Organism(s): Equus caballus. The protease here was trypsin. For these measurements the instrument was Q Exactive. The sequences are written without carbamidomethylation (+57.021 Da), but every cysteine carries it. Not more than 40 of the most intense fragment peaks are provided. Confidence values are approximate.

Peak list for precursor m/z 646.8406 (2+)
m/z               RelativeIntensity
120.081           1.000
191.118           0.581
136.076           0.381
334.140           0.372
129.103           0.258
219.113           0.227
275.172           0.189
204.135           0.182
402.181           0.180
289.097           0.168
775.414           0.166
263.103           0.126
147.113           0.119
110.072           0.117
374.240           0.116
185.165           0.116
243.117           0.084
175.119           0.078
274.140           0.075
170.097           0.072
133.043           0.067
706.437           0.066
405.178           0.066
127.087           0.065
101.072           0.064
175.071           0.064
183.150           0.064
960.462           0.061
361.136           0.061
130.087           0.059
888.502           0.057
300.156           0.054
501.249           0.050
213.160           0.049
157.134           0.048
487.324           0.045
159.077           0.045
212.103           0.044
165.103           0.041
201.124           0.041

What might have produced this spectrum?
AFDAICQLVAGK
ID confidence: 99%
Alternative assignments: -

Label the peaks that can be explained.
immonium Q (101.072), immonium F (120.081), y1-18 (129.103), y1-17 (130.087), immonium C(cam) (133.043), y1 (147.113), int(LV-28) (185.165), a2 (191.118), y2 (204.135), int(LV) (213.160), b2 (219.113), int(FD) (263.103), y3 (275.172), int(CQ) (289.097), int(DAI) (300.156), b3 (334.140), y4 (374.240), int(ICQ) (402.181), b4 (405.178), y5 (487.324), int(CQLV) (501.249), y7 (775.414), y8 (888.502)

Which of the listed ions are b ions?
b2, b3 and b4.

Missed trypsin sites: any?
Count: 0.

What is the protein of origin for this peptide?
Tubulin polymerization-promoting protein family member 3 (TPPP3, A0A9L0T629), residues 149 to 160.

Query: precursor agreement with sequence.
The mass error is +5.6 ppm, as the calculated m/z is 646.8370.